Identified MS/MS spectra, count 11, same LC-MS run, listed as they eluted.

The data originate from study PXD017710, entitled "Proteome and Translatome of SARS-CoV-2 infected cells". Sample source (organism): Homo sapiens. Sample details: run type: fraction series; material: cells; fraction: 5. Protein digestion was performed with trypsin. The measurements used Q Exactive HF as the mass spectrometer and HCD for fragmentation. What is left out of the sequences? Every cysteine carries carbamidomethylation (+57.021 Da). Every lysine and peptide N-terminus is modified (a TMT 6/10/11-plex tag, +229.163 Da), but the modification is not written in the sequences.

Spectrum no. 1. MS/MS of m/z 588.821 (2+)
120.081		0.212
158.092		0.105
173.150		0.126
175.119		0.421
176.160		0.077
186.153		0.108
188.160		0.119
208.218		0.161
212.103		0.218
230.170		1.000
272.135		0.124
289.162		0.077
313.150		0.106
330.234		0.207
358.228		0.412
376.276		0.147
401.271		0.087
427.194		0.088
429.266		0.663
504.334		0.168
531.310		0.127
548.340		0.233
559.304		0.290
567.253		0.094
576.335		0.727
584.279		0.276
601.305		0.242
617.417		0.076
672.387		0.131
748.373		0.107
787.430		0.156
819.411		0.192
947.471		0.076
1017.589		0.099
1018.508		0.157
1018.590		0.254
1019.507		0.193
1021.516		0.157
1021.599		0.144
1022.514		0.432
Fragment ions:
- y1, 175.119
- y2, 289.162
- y5, 601.305
- y6, 748.373
- y7, 819.411
- b1, 358.228
- b2, 429.266
- b3, 576.335
- b5, 787.430
- y1-NH3, 158.092
- y2-NH3, 272.135
- y5-NH3, 584.279
- b3-NH3, 559.304
- a1, 330.234
- a2, 401.271
- a3, 548.340
- int PN, 212.103
- int PNT, 313.150
- int PNTN, 427.194
- Imm-F, 120.081
- tag ion, 230.170
Top hit: QAFPNTNR 99%
Chemical formula: C48[13C]4H82N15[15N]O15 | Share of listed intensity explained: 68%

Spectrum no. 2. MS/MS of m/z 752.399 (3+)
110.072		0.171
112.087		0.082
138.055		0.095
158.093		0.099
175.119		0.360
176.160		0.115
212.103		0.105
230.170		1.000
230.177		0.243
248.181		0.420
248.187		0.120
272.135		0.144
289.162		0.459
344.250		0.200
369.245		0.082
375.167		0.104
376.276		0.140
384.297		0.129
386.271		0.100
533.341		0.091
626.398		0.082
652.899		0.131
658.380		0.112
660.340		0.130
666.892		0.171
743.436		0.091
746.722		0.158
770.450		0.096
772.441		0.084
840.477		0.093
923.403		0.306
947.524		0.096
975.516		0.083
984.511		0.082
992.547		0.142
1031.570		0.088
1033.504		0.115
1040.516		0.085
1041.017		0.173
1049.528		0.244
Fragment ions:
- y1, 175.119
- y2, 289.162
- y7, 923.403
- b1, 386.271
- b6, 975.516
- b7++, 666.892
- b9++, 772.441
- y1-NH3, 158.093
- y2-NH3, 272.135
- b7-NH3++, 658.380
- a6, 947.524
- prec-NH3+++, 746.722
- int PNY, 375.167
- Imm-R-NH3, 112.087
- tag ion, 230.170
Top hit: RQQEGFKPNYMENR 90%
Chemical formula: C92[13C]8H157N27[15N]2O28S | Share of listed intensity explained: 49%

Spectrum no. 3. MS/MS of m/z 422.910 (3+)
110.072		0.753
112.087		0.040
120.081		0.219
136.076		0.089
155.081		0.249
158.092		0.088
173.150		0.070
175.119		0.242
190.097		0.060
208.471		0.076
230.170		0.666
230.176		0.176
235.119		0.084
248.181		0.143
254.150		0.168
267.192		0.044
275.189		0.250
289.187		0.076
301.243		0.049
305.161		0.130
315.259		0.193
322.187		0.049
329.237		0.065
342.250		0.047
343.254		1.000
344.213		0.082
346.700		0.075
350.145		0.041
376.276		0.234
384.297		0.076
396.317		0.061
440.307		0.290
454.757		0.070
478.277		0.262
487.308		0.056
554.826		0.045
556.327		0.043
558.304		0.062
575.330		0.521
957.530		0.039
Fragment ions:
- y1, 175.119
- y2, 322.187
- y4, 478.277
- y5, 575.330
- b1, 343.254
- b2, 440.307
- b3++, 289.187
- b4++, 346.700
- y1-NH3, 158.092
- y2-NH3, 305.161
- y5-NH3, 558.304
- a1, 315.259
- int PG, 155.081
- int PH, 235.119
- int PGV, 254.150
- int PHD, 350.145
- Imm-H, 110.072
- Imm-R-NH3, 112.087
- Imm-F, 120.081
- tag ion, 230.170
Top hit: LPHDPGVFR 99%
Chemical formula: C56[13C]4H92N15[15N]O14 | Share of listed intensity explained: 75%

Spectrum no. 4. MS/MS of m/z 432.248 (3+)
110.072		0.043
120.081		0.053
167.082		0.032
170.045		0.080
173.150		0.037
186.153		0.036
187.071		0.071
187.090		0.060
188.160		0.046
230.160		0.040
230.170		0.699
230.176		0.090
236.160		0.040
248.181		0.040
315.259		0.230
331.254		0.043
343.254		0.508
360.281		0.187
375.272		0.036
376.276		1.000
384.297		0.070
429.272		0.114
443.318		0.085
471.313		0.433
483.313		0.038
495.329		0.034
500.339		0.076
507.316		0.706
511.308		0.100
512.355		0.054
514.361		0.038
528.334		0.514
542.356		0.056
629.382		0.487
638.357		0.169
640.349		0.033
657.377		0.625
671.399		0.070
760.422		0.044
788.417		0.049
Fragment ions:
- y1, 376.276
- y2, 507.316
- y3, 638.357
- b1, 343.254
- b2, 471.313
- b3, 528.334
- b4, 657.377
- b5, 788.417
- b3-NH3, 511.308
- b4-NH3, 640.349
- a1, 315.259
- a2, 443.318
- a3, 500.339
- a4, 629.382
- a5, 760.422
- int GE, 187.071
- tag ion, 230.170
Top hit: LQGEMMK 99%
Chemical formula: C50[13C]8H101N11[15N]2O15S2 | Share of listed intensity explained: 81%

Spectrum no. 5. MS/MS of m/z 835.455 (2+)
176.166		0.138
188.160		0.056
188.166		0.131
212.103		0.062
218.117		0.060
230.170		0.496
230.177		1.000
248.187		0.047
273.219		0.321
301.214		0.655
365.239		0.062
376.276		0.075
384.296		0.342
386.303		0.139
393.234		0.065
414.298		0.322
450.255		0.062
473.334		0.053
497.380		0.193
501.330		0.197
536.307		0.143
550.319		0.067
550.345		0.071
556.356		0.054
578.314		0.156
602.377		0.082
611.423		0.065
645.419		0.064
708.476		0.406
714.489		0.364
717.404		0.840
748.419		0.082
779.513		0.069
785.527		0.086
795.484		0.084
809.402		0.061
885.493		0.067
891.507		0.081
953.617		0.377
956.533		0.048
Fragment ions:
- y1, 376.276
- y2, 536.307
- y5, 809.402
- b1, 393.234
- b2, 450.255
- b3, 578.314
- b5, 748.419
- a1, 365.239
- a3, 550.319
- tag ion, 230.170
Top hit: YGQLGLGTDCK 90%
Chemical formula: C67[13C]8H122N16[15N]2O22S | Share of listed intensity explained: 16%

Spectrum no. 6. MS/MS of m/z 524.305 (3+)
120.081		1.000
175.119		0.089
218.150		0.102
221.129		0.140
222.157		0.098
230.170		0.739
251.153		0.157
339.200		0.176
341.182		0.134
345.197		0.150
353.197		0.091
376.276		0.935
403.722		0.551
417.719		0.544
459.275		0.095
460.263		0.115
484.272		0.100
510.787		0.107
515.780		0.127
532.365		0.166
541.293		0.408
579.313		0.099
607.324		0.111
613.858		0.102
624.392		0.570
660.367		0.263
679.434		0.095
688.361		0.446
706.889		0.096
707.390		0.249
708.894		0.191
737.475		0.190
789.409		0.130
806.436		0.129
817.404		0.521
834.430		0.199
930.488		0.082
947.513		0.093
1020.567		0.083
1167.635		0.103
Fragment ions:
- y1, 376.276
- y3, 624.392
- y4, 737.475
- y8++, 613.858
- b1, 345.197
- b2++, 251.153
- b4++, 353.197
- b5, 834.430
- b5++, 417.719
- b6, 947.513
- b2-NH3, 484.272
- b3-NH3, 541.293
- b4-NH3, 688.361
- b5-NH3, 817.404
- b6-NH3, 930.488
- b7-H2O++, 515.780
- a5, 806.436
- Imm-F, 120.081
- tag ion, 230.170
Top hit: DRGFELTFK 99%
Chemical formula: C67[13C]8H117N15[15N]2O19 | Share of listed intensity explained: 67%

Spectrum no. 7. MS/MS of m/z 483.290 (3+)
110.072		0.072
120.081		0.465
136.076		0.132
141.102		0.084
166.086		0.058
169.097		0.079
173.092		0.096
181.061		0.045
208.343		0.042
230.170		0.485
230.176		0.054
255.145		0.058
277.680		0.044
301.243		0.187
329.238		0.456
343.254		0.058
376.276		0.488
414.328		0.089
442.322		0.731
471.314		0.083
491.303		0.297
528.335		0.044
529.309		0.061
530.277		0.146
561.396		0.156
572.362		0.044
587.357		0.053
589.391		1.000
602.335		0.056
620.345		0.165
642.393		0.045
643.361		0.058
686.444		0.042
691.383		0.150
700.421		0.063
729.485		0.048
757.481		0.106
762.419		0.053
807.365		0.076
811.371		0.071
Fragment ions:
- y1, 376.276
- y2, 491.303
- y3, 620.345
- y4, 691.383
- y5, 762.419
- b1, 329.238
- b2, 442.322
- b3, 589.391
- b4, 686.444
- b5, 757.481
- y3-H2O, 602.335
- a1, 301.243
- a2, 414.328
- a3, 561.396
- a5, 729.485
- int PA-CO, 141.102
- int PA, 169.097
- Imm-F, 120.081
- tag ion, 230.170
Top hit: VIFPAAEDK 99%
Chemical formula: C62[13C]8H112N12[15N]2O18 | Share of listed intensity explained: 79%

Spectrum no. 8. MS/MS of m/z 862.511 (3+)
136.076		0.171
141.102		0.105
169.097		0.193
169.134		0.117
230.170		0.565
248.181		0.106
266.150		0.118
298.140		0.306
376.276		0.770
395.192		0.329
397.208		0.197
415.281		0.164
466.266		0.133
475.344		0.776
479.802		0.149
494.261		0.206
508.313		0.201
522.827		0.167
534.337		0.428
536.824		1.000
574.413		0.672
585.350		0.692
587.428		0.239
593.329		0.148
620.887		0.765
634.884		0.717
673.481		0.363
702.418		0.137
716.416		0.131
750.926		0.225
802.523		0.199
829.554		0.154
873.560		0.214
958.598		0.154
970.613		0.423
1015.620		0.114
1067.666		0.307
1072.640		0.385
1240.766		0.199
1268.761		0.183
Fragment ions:
- y1, 376.276
- y2, 475.344
- y3, 574.413
- y4, 673.481
- y5, 802.523
- y6, 873.560
- y7, 970.613
- y8, 1067.666
- y8++, 534.337
- b1, 587.428
- b3, 829.554
- b3++, 415.281
- b4, 958.598
- b4++, 479.802
- b5, 1015.620
- b5++, 508.313
- b6, 1072.640
- b6++, 536.824
- b7++, 585.350
- b8, 1268.761
- b8++, 634.884
- b9++, 716.416
- b10-H2O++, 750.926
- a8, 1240.766
- int PA-CO, 141.102
- int PA, 169.097
- int PPA, 266.150
- int PAE, 298.140
- int PPAE, 395.192
- int PAEV, 397.208
- int PPAEV, 494.261
- int PPAEVV, 593.329
- Imm-Y, 136.076
- tag ion, 230.170
Top hit: KLEEGGPVYSPPAEVVVK 99%
Chemical formula: C111[13C]12H200N23[15N]3O33 | Share of listed intensity explained: 89%

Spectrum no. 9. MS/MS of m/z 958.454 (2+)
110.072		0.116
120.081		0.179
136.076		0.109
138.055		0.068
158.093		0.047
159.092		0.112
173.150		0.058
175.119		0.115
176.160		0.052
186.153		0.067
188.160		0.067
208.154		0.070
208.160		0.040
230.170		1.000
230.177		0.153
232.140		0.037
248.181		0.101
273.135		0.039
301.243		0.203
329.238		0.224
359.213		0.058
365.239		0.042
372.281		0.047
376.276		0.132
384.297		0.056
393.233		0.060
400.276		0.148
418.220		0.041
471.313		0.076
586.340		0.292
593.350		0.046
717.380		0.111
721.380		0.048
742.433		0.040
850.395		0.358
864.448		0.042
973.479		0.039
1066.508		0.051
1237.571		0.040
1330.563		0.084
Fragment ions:
- y1, 175.119
- y2, 232.140
- y3, 418.220
- y7, 850.395
- y11, 1330.563
- b1, 329.238
- b2, 400.276
- b3, 471.313
- b4, 586.340
- b5, 717.380
- b6, 864.448
- b8, 1066.508
- b10, 1237.571
- y1-NH3, 158.093
- a1, 301.243
- a2, 372.281
- Imm-F, 120.081
- Imm-W, 159.092
- tag ion, 230.170
Top hit: VAADMFSDGNFNWGR 99%
Chemical formula: C82[13C]4H123N22[15N]O25S | Share of listed intensity explained: 69%

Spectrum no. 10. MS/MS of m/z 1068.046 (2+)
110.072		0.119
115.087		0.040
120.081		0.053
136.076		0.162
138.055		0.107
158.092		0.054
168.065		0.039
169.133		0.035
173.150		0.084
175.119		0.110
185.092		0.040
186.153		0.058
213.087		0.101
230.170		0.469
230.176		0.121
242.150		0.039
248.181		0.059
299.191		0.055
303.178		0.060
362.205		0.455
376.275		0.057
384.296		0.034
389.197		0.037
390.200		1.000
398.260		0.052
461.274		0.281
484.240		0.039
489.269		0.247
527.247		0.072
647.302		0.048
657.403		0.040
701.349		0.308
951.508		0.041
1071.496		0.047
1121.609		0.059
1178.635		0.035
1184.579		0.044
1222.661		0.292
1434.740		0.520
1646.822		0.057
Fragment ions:
- y1, 175.119
- y3, 303.178
- y6, 657.403
- y8, 951.508
- y10, 1121.609
- y11, 1222.661
- y13, 1434.740
- y15, 1646.822
- b1, 390.200
- b2, 489.269
- b4, 701.349
- b8, 1071.496
- b9, 1184.579
- y1-NH3, 158.092
- a1, 362.205
- a2, 461.274
- int PD-CO, 185.092
- int PD, 213.087
- int LQ, 242.150
- int PDTGL, 484.240
- int PDTGLY, 647.302
- Imm-Y, 136.076
- tag ion, 230.170
Top hit: CVPDPDTGLYMLQLAGR 99%
Chemical formula: C90[13C]4H152N23[15N]O28S2 | Share of listed intensity explained: 81%

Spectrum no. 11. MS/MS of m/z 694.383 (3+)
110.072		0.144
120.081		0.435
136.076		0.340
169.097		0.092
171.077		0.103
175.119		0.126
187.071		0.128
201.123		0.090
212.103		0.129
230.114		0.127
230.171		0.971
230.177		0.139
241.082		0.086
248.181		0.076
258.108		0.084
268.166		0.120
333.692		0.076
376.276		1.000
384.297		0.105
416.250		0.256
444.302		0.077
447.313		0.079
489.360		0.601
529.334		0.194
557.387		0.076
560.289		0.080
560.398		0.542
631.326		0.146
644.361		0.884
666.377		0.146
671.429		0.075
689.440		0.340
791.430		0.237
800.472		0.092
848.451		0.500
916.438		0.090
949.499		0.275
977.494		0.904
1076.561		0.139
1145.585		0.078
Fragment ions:
- y1, 376.276
- y2, 489.360
- y3, 560.398
- y4, 689.440
- b1, 416.250
- b2, 529.334
- b3, 644.361
- b4, 791.430
- b5, 848.451
- b6, 977.494
- b7, 1076.561
- y4-H2O, 671.429
- y5-NH3, 800.472
- b8-H2O, 1145.585
- a6, 949.499
- int GE, 187.071
- int TQ-H2O, 212.103
- int TQ, 230.114
- int QE, 258.108
- Imm-F, 120.081
- tag ion, 230.171
Top hit: WLDFGEVSTQEALK 99%
Chemical formula: C90[13C]8H151N19[15N]2O28 | Share of listed intensity explained: 78%